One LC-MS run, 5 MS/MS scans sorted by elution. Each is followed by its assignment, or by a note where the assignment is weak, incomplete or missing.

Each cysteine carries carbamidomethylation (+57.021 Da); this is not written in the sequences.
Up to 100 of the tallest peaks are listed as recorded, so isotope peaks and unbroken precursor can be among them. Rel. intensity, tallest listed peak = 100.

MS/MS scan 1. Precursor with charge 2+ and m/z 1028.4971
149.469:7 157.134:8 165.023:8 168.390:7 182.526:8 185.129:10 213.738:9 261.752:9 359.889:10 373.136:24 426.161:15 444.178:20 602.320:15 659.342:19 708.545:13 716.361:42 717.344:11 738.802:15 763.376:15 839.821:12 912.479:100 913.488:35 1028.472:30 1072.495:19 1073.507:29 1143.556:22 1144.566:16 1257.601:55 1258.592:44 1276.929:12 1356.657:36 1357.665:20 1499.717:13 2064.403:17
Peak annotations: 602.320 y6+; 659.342 y7+; 716.361 y8+; 912.479 y10+; 1072.495 y11+; 1143.556 y12+; 1257.601 y13+; 1356.657 y14+; 185.129 b2+; 157.134 a2+; 373.136 int(AN(deam)GE); 913.488 y10+ 13C; 1073.507 y11+ 13C; 1144.566 y12+ 13C; 1357.665 y14+ 13C
Call: AIAN(deam)GEAAVNACPVGGPSAAEK with an M+1 precursor
Match probability: 90%
Calculated mass: 2053.9739 Da

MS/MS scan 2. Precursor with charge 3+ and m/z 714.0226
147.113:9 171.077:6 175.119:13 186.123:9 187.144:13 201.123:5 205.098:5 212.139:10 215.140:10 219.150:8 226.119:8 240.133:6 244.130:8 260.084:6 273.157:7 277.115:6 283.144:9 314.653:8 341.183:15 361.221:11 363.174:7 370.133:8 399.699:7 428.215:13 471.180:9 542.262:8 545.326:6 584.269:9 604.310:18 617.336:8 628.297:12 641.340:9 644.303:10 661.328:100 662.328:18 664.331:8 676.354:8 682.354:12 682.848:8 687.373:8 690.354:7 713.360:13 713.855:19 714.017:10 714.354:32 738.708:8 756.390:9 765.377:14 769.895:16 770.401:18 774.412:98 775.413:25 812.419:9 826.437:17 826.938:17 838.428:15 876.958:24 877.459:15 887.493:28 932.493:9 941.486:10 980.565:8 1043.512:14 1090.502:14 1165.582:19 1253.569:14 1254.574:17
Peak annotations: 175.119 y1+; 361.221 y3+; 604.310 y5+; 661.328 y6+; 774.412 y7+; 887.493 y8+; 1165.582 y10+; 769.895 y14++; 826.437 y15++; 876.958 y16++; 260.084 b3+; 1090.502 b11+; 1253.569 b12+; 644.303 y6-NH3+; 756.390 y7-H2O+; 370.133 b4-H2O+; 471.180 b5-H2O+; 584.269 b6-H2O+; 186.123 int(GK); 187.144 int(TL-CO); 215.140 int(TL); 244.130 int(KD); 273.157 int(SGK); 662.328 y6+ 13C; 770.401 y14++ 13C; 775.413 y7+ 13C; 826.938 y15++ 13C; 877.459 y16++ 13C; 1254.574 b12+ 13C
Call: N(deam)GSQTLTSGKDYILGNESVR
Match probability: 95%
Calculated mass: 2139.0444 Da

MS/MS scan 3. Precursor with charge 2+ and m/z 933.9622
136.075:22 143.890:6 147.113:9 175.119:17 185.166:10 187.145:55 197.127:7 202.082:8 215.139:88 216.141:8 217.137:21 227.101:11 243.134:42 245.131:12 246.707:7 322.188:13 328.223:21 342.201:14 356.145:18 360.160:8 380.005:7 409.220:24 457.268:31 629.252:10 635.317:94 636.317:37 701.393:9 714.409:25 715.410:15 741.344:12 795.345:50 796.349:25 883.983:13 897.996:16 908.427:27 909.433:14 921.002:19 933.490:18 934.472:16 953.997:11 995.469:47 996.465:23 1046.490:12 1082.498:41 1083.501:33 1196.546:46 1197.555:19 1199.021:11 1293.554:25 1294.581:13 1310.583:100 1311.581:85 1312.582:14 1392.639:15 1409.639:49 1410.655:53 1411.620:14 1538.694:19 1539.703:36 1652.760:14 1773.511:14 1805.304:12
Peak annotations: 175.119 y1+; 322.188 y2+; 409.220 y3+; 635.317 y5+; 795.345 y6+; 908.427 y7+; 995.469 y8+; 1082.498 y9+; 1196.546 y10+; 1310.583 y11+; 1409.639 y12+; 1538.694 y13+; 215.139 b2+; 328.223 b3+; 457.268 b4+; 1293.554 y11-NH3+; 1392.639 y12-NH3+; 197.127 b2-H2O+; 187.145 a2+; 202.082 int(NS); 227.101 int(PE); 243.134 int(LE); 342.201 int(LEV); 216.141 b2+ 13C; 636.317 y5+ 13C; 796.349 y6+ 13C; 909.433 y7+ 13C; 996.465 y8+ 13C; 1083.501 y9+ 13C; 1197.555 y10+ 13C; 1311.581 y11+ 13C; 1312.582 y11+ 13C2; 1539.703 y13+ 13C
Call: TLLEVNNSSLCPESFR with an M+1 precursor
Match probability: 99%
Calculated mass: 1864.8989 Da

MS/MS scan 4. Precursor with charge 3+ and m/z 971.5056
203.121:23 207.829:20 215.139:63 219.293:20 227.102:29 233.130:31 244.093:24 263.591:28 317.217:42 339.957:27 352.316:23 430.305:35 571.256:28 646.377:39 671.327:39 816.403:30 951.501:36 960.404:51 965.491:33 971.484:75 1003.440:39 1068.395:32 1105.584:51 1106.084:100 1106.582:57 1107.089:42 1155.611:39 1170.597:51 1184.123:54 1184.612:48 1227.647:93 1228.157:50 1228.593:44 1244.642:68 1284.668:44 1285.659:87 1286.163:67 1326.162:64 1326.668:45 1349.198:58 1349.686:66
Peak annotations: 317.217 y3+; 430.305 y4+; 646.377 y6+; 1105.584 y19++; 1284.668 y23++; 215.139 b2+; 1106.084 y19++ 13C; 1106.582 y19++ 13C2; 1107.089 y19++ 13C3
Call: TLQDSGVEFIINTGREYQNVTDILGK with an M+2 precursor
Match probability: 30%
Lower-ranked matches: TLQDSGVEFIINTGREYQN(deam)VTDILGK with an M+1 precursor [10%]; TLQDSGVEFIIN(deam)TGREYQNVTDILGK with an M+1 precursor [10%]; anything else [50%]
The extra dalton could be deamidation or an isotope peak.

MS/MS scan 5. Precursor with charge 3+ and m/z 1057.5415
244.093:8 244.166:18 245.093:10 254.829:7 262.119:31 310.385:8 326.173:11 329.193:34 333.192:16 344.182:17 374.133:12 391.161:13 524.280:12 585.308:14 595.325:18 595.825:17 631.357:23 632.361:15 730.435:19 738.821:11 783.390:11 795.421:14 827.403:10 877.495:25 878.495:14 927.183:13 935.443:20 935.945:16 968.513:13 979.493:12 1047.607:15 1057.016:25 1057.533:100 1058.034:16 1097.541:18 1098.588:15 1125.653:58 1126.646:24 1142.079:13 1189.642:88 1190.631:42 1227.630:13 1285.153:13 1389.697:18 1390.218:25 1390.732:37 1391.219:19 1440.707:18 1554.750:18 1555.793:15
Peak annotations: 333.192 y2+; 631.357 y6+; 877.495 y8+; 1047.607 y10+; 1440.707 y13+; 1227.630 y22++; 1285.153 y23++; 1390.218 y25++; 262.119 b2+; 391.161 b3+; 245.093 b2-NH3+; 374.133 b3-NH3+; 326.173 int(PID); 632.361 y6+ 13C; 878.495 y8+ 13C
Call: FNEPIDASKLEELKN(deam)DYDAVFVGAGLWK with an M+1 precursor
Match probability: 50%
Lower-ranked matches: FNEPIDASKLEELKNDYDAVFVGAGLWK with an M+2 precursor [40%]
The extra dalton could be deamidation or an isotope peak.

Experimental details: Species in the dataset: Anaerostipes caccae and Pseudoramibacter alactolyticus. Proteins were digested with trypsin. Acquired on Q Exactive with HCD.